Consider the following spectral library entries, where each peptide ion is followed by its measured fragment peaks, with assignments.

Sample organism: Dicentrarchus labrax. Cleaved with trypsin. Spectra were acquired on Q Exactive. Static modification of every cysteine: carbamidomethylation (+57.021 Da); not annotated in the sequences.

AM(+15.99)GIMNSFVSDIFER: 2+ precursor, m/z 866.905
120.081: 28 (immonium F)
129.102: 16
136.076: 17
138.055: 90
143.118: 20 (internal-GI-28)
147.113: 10
155.082: 18 (b2-64)
157.133: 15
159.092: 9
171.113: 11 (internal-GI)
175.119: 50 (y1)
201.123: 10
202.053: 37
212.103: 15 (b3-64)
217.136: 8
219.080: 69 (b2)
244.166: 10
262.155: 9
276.101: 89 (b3)
290.152: 16
297.192: 10
304.161: 13 (y2)
318.149: 16 (internal-M(+15.99)GI)
361.190: 75 (a4)
389.185: 28 (b4)
444.227: 10
451.231: 28 (y3)
456.227: 10 (b5-64)
564.315: 64 (y4)
679.342: 13 (y5)
766.372: 73 (y6)
1012.508: 66 (y8)
1099.541: 71 (y9)
1196.557: 12 (y10-17)
1213.587: 80 (y10)
1327.605: 15 (y11-17)
1344.627: 100 (y11)
1355.596: 10
1457.707: 10 (y12)
1514.727: 32 (y13)
Confidence: 99%